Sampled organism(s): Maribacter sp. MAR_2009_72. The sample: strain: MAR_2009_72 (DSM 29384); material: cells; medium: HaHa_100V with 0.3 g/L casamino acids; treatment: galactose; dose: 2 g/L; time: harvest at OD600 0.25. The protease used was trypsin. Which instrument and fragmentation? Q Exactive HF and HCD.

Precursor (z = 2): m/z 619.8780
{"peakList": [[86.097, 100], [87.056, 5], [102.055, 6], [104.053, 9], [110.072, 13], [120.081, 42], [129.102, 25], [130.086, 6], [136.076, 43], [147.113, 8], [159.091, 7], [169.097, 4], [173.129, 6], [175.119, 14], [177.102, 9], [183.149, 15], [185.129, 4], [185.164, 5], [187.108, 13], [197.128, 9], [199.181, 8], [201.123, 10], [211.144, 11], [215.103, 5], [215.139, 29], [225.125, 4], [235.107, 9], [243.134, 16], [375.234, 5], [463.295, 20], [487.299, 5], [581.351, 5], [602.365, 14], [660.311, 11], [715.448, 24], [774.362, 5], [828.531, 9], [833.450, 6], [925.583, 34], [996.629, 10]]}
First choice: EIAPLLNISLR, 0.99
Mods: none
Calculated monoisotopic mass: 1237.7394 Da
Mass error: +1.6 ppm
Explained intensity: 59%
Backbone bonds with an ion: 7 of 10
Residues whose order the peaks leave open: E1-I2, N7-I8, S9-L10
Ion assignments: 86.097 [L/I immonium] | 87.056 [N immonium] | 102.055 [a1] | 169.097 [AP internal] | 173.129 [IS-CO internal] | 175.119 [y1] | 183.149 [PL-CO internal] | 185.129 [IA internal] | 201.123 [IS internal] | 211.144 [PL internal] | 215.139 [a2] | 225.125 [b2-H2O] | 243.134 [b2] | 375.234 [y3] | 463.295 [y8++] | 602.365 [y5] | 715.448 [y6] | 828.531 [y7] | 925.583 [y8] | 996.629 [y9]